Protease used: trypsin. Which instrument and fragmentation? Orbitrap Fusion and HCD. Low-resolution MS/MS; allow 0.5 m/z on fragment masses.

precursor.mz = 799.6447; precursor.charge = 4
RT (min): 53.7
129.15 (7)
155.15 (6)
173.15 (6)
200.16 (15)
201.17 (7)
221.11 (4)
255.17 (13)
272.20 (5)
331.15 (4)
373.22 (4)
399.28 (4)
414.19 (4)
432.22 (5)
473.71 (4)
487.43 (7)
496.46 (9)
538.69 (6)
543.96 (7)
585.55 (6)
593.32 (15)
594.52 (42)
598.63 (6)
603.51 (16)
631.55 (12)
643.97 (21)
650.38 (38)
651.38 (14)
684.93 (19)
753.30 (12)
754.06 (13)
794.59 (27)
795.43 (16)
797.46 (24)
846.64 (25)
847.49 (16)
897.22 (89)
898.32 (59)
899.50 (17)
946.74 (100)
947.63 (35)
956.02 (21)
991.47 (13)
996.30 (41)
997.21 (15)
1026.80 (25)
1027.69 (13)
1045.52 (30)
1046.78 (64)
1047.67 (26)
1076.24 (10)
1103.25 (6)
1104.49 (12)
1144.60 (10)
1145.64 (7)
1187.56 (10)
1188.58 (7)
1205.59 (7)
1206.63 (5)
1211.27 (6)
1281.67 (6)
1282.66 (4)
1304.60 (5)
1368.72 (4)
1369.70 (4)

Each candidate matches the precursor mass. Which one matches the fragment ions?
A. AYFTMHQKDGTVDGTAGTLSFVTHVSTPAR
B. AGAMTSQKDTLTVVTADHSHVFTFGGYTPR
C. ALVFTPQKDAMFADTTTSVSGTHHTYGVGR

Which one? B, AGAMTSQKDTLTVVTADHSHVFTFGGYTPR. How many b and y ions match? 1 for A, 35 for B and 4 for C.

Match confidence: 99%
Explained peaks: 129.15 [b2] | 200.16 [b3] | 255.17 [y2-NH3] | 272.20 [y2] | 331.15 [b4] | 373.22 [y3] | 399.28 [y7^2] | 414.19 [b5-H2O] | 432.22 [b5] | 496.46 [b10^2] | 593.32 [y5] | 594.52 [b12-H2O^2] | 598.63 [y16^3] | 603.51 [b12^2] | 631.55 [y17^3] | 643.97 [b13-H2O^2] | 650.38 [y6] | 651.38 [y6 13C] | 684.93 [y12^2 or b20^3] | 753.30 [b15^2 or y13^2] | 797.46 [y7] | 846.64 [y15^2] | 897.22 [y16^2] | 946.74 [y17^2] | 956.02 [y26^3] | 991.47 [b10] | 996.30 [y18^2] | 1026.80 [b20^2] | 1045.52 [y9] | 1046.78 [y19^2] | 1076.24 [b21^2] | 1103.25 [y20^2] | 1104.49 [b11] | 1144.60 [y10] | 1145.64 [y10 13C] | 1187.56 [b12-H2O] | 1205.59 [b12] | 1206.63 [b12 13C] | 1211.27 [y22^2] | 1281.67 [y11] | 1282.66 [y11 13C] | 1304.60 [b13] | 1368.72 [y12] | 1369.70 [y12 13C]